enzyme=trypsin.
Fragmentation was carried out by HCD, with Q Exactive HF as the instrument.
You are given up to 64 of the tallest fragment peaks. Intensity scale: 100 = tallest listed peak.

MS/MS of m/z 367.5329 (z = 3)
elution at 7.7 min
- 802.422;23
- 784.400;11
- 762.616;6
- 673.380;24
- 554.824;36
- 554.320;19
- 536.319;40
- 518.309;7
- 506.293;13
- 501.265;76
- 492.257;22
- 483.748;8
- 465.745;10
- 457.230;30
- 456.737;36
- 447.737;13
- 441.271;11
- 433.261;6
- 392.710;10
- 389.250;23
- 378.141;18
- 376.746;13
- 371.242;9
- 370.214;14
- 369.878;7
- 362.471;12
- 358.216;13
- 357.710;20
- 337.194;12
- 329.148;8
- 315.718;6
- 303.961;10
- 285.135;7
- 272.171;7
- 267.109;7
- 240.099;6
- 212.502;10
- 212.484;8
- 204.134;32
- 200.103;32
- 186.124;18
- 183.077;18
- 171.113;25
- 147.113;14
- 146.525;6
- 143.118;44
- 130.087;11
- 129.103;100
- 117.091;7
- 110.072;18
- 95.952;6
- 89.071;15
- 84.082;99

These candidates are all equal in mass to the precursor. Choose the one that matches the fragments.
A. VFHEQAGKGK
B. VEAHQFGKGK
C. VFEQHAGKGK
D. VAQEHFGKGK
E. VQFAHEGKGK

It is D, VAQEHFGKGK.

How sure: high, 99%
Assigned peaks:
147.113 → y1+
204.134 → y2+
389.250 → y4+
536.319 → y5+
673.380 → y6+
337.194 → y6++
802.422 → y7+
465.745 → y8++
501.265 → y9++
171.113 → b2+
129.103 → y1-H2O+
130.087 → y1-NH3+
186.124 → y2-H2O+
371.242 → y4-H2O+
392.710 → y7-H2O++
456.737 → y8-H2O++
457.230 → y8-NH3++
492.257 → y9-H2O++
143.118 → a2+
200.103 → internal AQ
267.109 → internal EH
285.135 → internal HF
329.148 → internal AQE
84.082 → immonium K-NH3
110.072 → immonium H